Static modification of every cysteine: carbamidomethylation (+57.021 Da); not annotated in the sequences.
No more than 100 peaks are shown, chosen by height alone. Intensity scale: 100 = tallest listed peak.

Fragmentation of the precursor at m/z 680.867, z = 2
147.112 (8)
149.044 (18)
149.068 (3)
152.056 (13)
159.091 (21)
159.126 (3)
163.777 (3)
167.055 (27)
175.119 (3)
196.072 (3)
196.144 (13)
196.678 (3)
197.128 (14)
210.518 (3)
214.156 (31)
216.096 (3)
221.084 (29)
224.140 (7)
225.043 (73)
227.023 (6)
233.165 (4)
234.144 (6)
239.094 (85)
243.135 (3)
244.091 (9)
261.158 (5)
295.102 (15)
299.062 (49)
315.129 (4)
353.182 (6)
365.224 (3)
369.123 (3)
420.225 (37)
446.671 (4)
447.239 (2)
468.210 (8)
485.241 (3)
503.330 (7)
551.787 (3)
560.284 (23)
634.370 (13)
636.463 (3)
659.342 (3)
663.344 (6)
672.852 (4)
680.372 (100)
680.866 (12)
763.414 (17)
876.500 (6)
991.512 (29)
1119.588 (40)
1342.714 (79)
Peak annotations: 147.112 y(1) | 503.330 y(4) | 634.370 y(5) | 763.414 y(6) | 876.500 y(7) | 991.512 y(8) | 1119.588 y(9) | 560.284 y(9) 2+ | 485.241 b(4) | 551.787 y(9)-NH3 2+ | 224.140 b(2)-H2O | 353.182 b(3)-NH3 | 468.210 b(4)-NH3 | 214.156 a(2) | 680.866 p 2+
Ranking:
1. QIQDLEMSLRK [99%]
Molecular formula: C57H101N17O19S | Bond coverage: 7 of 10 | From protein: Myosin-4 (unc-54, P02566) | Species: Caenorhabditis elegans | Order taken from the database: Q1-I2, S8-R10

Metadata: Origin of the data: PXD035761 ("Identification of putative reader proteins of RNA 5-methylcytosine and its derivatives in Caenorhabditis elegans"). This sample is of Caenorhabditis elegans origin. Whole-worm lysate pulldown with biotinylated modified RNA baits; TCEP reduction, iodoacetamide alkylation, Lys-C/trypsin digestion, C18 desalting; nano RP-LC (50 cm EASY-Spray C18, 4 h gradient) on Q Exactive, DDA top-15 HCD; MaxQuant, iBAQ. Experimental condition: material: whole worm lysate, RNA bait pulldown; time: gravid adult; medium: NGM plates with E. coli HB101. Enzymatic digestion was performed using trypsin. Note that the instrument was Q Exactive. Processing: isotope clusters collapsed and converted to charge 1; other peaks left as measured.